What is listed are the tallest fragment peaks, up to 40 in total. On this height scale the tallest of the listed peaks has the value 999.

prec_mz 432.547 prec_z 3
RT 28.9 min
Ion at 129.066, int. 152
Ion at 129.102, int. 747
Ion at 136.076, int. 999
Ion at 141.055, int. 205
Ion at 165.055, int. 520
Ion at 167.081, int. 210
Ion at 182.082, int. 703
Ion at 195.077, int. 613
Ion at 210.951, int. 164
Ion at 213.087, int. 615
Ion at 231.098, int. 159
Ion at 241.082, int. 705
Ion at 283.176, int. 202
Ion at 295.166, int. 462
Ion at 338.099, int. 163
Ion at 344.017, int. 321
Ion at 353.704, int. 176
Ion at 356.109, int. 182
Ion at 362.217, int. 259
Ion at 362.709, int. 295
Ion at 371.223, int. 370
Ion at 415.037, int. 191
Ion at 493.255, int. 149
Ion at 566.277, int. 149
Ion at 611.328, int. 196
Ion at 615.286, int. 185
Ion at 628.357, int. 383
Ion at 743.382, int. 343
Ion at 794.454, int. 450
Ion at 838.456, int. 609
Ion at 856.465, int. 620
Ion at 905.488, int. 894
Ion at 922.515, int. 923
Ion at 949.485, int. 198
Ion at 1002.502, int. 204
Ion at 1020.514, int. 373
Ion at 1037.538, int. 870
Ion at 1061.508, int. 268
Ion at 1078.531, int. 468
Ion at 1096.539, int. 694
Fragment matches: y_1 +Y = 182.08, y_2 +L = 295.17, y_6 = 794.45, y_7 +Q = 922.52, y_8 +D = 1037.54, y_7-NH3 = 905.49, y_8-NH3 = 1020.51, b_2-H2O = 241.08, b_3-H2O = 356.11, b_9-H2O = 1096.54, a_2 = 231.10, imm Y = 136.08
Possible peptides:
1) EEDQRNTKLY	99%
Mods: none
Chemical formula: C54H86N16O21
Theoretical neutral mass: 1294.6153 Da
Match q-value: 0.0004
Protein: Protein maestro (MRO, Q9BYG7)
Position in protein: 219-228
Taxon: Homo sapiens
Order not fixed by the main ion series: R5-K8

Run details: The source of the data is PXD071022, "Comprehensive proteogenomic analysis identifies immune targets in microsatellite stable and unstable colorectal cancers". The sample was obtained from Homo sapiens. Recorded for this sample: material: primary tumor tissue (colon); clinical group: colorectal signet ring cell carcinoma; extract: HLA class I peptides (W6/32 immunoprecipitation). The peptides were not produced by a protease digestion step. The data come from Orbitrap Ascend.